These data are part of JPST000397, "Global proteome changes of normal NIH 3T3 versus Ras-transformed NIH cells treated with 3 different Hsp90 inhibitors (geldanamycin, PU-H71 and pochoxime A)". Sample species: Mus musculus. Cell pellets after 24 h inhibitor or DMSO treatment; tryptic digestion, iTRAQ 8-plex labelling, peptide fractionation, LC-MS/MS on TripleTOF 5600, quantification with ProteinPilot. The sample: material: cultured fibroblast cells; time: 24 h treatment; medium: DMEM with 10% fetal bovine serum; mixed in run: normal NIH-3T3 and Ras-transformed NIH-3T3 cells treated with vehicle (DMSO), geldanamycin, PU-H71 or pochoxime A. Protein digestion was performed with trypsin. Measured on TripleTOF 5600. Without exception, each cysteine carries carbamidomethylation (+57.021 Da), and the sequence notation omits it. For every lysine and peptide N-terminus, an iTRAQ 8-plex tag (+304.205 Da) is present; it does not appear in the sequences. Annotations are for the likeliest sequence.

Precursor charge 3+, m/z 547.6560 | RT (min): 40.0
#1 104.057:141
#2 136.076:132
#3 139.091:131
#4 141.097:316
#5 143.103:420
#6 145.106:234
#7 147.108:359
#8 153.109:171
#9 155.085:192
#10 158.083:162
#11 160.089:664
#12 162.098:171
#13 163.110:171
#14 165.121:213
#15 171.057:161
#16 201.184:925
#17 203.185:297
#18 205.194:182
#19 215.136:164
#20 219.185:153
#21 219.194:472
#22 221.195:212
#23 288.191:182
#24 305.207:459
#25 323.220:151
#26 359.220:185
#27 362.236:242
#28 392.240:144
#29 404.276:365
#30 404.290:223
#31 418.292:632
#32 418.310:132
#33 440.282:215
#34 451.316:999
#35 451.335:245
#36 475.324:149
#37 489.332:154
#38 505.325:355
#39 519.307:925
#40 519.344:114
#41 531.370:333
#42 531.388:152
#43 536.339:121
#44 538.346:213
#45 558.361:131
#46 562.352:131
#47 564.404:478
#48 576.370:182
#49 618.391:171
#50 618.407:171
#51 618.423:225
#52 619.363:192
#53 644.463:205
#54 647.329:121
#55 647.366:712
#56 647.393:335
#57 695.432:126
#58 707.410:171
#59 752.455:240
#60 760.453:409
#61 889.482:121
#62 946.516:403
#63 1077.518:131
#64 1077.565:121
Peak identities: {"y1": 451.316, "y2": 564.404, "y3": 695.432, "y4": 752.455, "b1": 404.276, "b2": 519.307, "b3": 647.366, "b4": 760.453, "b5": 889.482, "b6": 946.516, "b7": 1077.565, "a3": 619.363}
Proposed sequence: VDQLEGMLK
How sure: 0.99
Next best: none found
PTMs: only the fixed ones; Elemental formula: C58[13C]14H125N17[15N]2O21S; Intensity explained: 29%; Neutral mass: 1639.946 Da; Residues the ladder does not order: none